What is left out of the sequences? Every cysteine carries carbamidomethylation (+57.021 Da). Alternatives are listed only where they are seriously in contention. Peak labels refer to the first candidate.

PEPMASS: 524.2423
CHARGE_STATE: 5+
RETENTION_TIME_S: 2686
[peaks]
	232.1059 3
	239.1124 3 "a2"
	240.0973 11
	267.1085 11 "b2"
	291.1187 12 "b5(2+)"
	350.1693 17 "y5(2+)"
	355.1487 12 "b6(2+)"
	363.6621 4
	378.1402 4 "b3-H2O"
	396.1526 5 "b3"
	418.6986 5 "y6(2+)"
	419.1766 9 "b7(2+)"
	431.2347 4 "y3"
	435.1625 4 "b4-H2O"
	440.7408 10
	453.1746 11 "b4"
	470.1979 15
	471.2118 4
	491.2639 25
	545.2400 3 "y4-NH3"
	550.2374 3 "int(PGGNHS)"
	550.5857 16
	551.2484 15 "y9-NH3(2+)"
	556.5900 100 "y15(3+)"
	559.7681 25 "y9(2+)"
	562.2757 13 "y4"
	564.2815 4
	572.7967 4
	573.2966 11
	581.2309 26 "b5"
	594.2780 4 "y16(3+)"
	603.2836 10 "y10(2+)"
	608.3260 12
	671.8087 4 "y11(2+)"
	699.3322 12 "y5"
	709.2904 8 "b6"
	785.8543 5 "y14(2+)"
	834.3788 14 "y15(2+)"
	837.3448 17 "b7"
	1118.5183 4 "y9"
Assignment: HEEGQQQLPGGNHSPGQHHMQQR (high)
Chemical formula: C106H161N41O36S
Calculated monoisotopic mass: 2616.1749 Da
Share of listed intensity explained: 75%
Bonds covered: 15 of 22
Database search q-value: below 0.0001
Species: Nematostella vectensis
Neutral mass: 2616.175 Da

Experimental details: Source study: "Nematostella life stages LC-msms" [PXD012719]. organism=Nematostella vectensis. Proteolysis was carried out with trypsin. Data were collected with HCD fragmentation on Q Exactive.